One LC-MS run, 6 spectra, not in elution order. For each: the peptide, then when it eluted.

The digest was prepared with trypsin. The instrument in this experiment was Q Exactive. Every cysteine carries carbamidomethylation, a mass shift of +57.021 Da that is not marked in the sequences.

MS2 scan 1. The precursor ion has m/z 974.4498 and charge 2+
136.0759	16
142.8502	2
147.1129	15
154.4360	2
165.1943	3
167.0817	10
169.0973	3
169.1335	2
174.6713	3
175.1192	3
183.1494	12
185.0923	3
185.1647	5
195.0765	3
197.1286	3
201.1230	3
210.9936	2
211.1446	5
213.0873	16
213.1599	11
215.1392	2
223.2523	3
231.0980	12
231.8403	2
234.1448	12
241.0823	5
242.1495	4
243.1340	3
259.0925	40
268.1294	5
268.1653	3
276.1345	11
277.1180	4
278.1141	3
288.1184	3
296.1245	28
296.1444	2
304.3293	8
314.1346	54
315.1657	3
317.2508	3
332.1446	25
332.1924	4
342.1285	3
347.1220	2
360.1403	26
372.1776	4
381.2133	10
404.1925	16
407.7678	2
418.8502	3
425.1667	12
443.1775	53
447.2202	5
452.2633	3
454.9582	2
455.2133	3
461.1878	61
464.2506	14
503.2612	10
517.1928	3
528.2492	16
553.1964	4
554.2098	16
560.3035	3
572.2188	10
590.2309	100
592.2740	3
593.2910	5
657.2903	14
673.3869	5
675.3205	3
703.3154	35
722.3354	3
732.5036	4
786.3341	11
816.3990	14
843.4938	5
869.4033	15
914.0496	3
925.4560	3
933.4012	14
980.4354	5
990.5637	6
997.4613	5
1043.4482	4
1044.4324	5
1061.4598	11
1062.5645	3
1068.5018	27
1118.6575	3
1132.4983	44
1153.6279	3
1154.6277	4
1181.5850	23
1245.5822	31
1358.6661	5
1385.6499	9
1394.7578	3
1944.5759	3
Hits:
- (+42.01)-STTEEILAQFEEM(+15.99)FSK (confident)
Marked peaks:
y1: 147.1129
b2-H2O: 213.0873
int(EI-CO): 215.1392
b2: 231.0980
y2: 234.1448
int(EE-H2O): 241.0823
int(EI): 243.1340
int(EE): 259.0925
int(FE): 277.1180
b3-H2O: 314.1346
b3: 332.1446
int(TEE-H2O): 342.1285
int(TEE): 360.1403
int(EEI): 372.1776
y3: 381.2133
b4-H2O: 443.1775
b4: 461.1878
y4-CH4SO: 464.2506
y4: 528.2492
int(FEEM(+15.99)): 553.1964
b5-H2O: 572.2188
b5: 590.2309
y5-CH4SO: 593.2910
y5: 657.2903
a6: 675.3205
b6: 703.3154
y6-CH4SO: 722.3354
y6: 786.3341
b7: 816.3990
y7-CH4SO: 869.4033
y7: 933.4012
y8-CH4SO: 997.4613
y8-H2O: 1043.4482
y8-NH3: 1044.4324
y8: 1061.4598
y9-CH4SO: 1068.5018
y9: 1132.4983
y10-CH4SO: 1181.5850
y10: 1245.5822
y11: 1358.6661
Likely co-fragmented peptide: FQQVPSQQGQTSPLLQYFGILLDQGK, charge 3, m/z 974.18; its peaks: b2 276.1345, y3 332.1924, b3 404.1925, y4 447.2202, b4 503.2612, y5 560.3035, y6 673.3869, y8 843.4938, y9 990.5637, y10 1153.6279
Eluted at 117.1 min

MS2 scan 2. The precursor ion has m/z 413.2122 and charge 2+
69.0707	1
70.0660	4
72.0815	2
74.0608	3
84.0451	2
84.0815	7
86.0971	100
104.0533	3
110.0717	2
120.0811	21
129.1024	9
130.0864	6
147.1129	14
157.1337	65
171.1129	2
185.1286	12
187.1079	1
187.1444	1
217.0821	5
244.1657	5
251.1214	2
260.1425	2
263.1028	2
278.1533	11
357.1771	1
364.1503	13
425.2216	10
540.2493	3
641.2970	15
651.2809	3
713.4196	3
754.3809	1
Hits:
- ALTDFMK (confident)
Marked peaks:
immonium T: 74.0608
immonium K-NH3: 84.0815
immonium L/I: 86.0971
immonium M: 104.0533
immonium F: 120.0811
y1-H2O: 129.1024
y1-NH3: 130.0864
y1: 147.1129
a2: 157.1337
b2: 185.1286
int(TD): 217.0821
y2-H2O: 260.1425
int(DF): 263.1028
y2: 278.1533
int(TDF): 364.1503
y3: 425.2216
y4: 540.2493
y5: 641.2970
y6: 754.3809
Eluted at 62.0 min

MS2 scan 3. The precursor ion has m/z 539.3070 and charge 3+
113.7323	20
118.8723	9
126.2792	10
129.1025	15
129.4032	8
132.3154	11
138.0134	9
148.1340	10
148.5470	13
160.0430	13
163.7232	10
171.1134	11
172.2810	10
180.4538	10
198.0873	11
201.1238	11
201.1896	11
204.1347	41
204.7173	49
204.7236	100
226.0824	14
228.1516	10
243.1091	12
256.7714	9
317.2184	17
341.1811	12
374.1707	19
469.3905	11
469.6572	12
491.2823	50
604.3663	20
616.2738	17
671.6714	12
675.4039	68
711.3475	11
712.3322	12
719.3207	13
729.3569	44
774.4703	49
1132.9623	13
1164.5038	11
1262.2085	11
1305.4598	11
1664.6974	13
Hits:
- QNPFELIVALSSLGK (confident)
Marked peaks:
y1-H2O: 129.1025
int(VA): 171.1134
int(LS): 201.1238
y2: 204.1347
b2-NH3: 226.0824
b2: 243.1091
y3: 317.2184
int(PFE): 374.1707
y5: 491.2823
y6: 604.3663
b5: 616.2738
y7: 675.4039
b6-H2O: 711.3475
b6-NH3: 712.3322
b6: 729.3569
y8: 774.4703
Eluted at 119.3 min

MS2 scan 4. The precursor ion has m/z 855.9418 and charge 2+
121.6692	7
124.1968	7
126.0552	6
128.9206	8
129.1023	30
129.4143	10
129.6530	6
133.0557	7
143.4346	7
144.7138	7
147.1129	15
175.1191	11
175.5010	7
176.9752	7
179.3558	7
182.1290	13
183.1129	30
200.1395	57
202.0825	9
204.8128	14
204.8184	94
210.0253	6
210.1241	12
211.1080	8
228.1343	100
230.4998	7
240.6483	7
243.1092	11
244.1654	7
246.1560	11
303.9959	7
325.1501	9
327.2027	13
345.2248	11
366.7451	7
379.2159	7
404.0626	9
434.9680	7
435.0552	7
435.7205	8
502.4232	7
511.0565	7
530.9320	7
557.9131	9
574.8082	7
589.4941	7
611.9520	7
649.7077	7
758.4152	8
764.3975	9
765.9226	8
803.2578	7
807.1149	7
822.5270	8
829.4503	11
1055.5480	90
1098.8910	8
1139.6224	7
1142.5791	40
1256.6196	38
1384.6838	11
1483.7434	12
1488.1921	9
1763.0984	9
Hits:
- QVVQNSPEAENGIVAR (confident)
Marked peaks:
y1: 175.1191
a2: 200.1395
int(NS): 202.0825
b2-H2O: 210.1241
b2-NH3: 211.1080
b2: 228.1343
int(QN): 243.1092
y2: 246.1560
b3: 327.2027
y3: 345.2248
y7: 758.4152
y8: 829.4503
y10: 1055.5480
y11: 1142.5791
y12: 1256.6196
y13: 1384.6838
y14: 1483.7434
Eluted at 43.8 min

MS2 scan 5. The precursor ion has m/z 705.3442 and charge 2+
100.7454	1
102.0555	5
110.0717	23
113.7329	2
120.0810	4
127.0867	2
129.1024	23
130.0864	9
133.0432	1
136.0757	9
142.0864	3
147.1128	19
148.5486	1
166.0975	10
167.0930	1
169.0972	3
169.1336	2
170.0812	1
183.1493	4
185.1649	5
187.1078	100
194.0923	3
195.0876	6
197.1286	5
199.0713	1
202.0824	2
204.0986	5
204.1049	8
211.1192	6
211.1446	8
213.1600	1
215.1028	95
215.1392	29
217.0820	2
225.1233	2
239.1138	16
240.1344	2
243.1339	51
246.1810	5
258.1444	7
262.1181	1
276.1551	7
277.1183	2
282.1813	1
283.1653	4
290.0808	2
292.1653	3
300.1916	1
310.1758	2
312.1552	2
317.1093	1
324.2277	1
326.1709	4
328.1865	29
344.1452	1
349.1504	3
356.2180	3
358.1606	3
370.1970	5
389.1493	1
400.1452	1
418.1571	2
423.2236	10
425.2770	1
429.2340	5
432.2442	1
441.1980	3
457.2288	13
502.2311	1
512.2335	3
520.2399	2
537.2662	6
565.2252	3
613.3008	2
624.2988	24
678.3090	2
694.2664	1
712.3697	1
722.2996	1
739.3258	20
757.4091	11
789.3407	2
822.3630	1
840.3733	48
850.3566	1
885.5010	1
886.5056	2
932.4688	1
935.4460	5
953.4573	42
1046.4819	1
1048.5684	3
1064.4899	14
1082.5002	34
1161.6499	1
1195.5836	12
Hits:
- DVIELTDSNFEK (confident)
Marked peaks:
immonium E: 102.0555
immonium F: 120.0810
y1-H2O: 129.1024
y1-NH3: 130.0864
y1: 147.1128
int(VI-CO): 185.1649
a2: 187.1078
int(LT-H2O): 197.1286
int(TD-H2O): 199.0713
int(SN): 202.0824
int(VI): 213.1600
b2: 215.1028
int(LT): 215.1392
int(TD): 217.0820
int(IE-H2O): 225.1233
int(IE): 243.1339
y2-H2O: 258.1444
int(NF): 262.1181
y2: 276.1551
int(FE): 277.1183
a3: 300.1916
b3-H2O: 310.1758
int(DSN): 317.1093
b3: 328.1865
int(SNF): 349.1504
int(IEL): 356.2180
int(TDSN): 418.1571
y3: 423.2236
a4: 429.2340
b4: 457.2288
y4-NH3: 520.2399
y4: 537.2662
y5: 624.2988
y6-NH3: 722.2996
y6: 739.3258
y7-H2O: 822.3630
y7: 840.3733
y8-H2O: 935.4460
y8: 953.4573
y9-H2O: 1064.4899
y9: 1082.5002
y10: 1195.5836
Eluted at 67.6 min

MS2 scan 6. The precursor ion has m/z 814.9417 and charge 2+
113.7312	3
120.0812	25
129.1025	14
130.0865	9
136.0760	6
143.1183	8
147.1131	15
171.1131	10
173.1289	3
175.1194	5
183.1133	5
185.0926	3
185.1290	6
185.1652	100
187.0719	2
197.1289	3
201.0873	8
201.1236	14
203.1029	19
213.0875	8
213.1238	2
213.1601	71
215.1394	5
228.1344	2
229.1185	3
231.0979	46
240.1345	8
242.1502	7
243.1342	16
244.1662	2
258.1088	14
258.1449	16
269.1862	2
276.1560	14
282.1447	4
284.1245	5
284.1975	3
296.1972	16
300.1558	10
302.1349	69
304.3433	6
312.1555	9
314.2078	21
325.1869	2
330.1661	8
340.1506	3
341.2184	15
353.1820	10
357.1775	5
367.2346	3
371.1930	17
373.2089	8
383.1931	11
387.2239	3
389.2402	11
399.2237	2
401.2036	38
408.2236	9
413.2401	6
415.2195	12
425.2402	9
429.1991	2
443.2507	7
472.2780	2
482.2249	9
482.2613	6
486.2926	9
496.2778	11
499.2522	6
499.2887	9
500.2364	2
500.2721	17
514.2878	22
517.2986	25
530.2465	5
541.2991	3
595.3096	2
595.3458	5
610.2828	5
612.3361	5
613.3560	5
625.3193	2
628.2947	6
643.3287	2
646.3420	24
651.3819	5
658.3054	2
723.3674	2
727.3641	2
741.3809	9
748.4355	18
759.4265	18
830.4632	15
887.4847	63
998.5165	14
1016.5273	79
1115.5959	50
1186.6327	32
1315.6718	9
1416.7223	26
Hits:
- IVTEAVEGALEQIEK (confident)
Marked peaks:
y1-H2O: 129.1025
y1-NH3: 130.0865
int(AV-CO): 143.1183
y1: 147.1131
int(AV): 171.1131
int(VT-CO): 173.1289
int(VT-H2O): 183.1133
int(AL): 185.1290
a2: 185.1652
int(EG): 187.0719
int(EA): 201.0873
int(VT): 201.1236
int(TE-CO): 203.1029
int(TE-H2O): 213.0875
b2: 213.1601
int(LE-CO): 215.1394
int(VE): 229.1185
int(TE): 231.0979
int(QI): 242.1502
int(LE): 243.1342
int(EQ): 258.1088
y2-H2O: 258.1449
y2: 276.1560
int(EAV-H2O): 282.1447
int(TEA-H2O): 284.1245
b3-H2O: 296.1972
int(EAV): 300.1558
int(TEA): 302.1349
int(VTE-H2O): 312.1555
b3: 314.2078
int(VTE): 330.1661
int(LEQ-H2O): 353.1820
int(AVEG): 357.1775
int(LEQ): 371.1930
y3: 389.2402
int(VTEA): 401.2036
b4-H2O: 425.2402
int(EAVE): 429.1991
b4: 443.2507
a5: 486.2926
b5-H2O: 496.2778
y4-H2O: 499.2887
int(EQIE): 500.2364
y4-NH3: 500.2721
b5: 514.2878
y4: 517.2986
b6-H2O: 595.3458
b6: 613.3560
y5: 646.3420
y6: 759.4265
y7: 830.4632
y8: 887.4847
y9-H2O: 998.5165
y9: 1016.5273
y10: 1115.5959
y11: 1186.6327
y12: 1315.6718
y13: 1416.7223
Eluted at 85.1 min